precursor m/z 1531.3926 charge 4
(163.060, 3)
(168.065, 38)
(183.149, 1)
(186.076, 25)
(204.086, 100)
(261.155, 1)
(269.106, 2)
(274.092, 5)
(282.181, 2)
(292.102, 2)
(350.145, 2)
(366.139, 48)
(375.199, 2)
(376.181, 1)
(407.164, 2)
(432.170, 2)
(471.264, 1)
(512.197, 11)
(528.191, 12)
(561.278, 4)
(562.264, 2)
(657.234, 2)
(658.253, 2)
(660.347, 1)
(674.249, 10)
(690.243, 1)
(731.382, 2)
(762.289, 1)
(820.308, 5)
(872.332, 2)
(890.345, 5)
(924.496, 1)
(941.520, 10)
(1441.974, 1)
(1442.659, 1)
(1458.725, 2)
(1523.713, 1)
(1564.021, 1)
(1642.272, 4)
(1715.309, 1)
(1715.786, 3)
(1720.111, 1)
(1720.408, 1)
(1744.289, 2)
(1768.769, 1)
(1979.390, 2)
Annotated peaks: none
Ranked matches: not identified

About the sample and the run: The enzyme used for digestion was trypsin. Fragmented using HCD.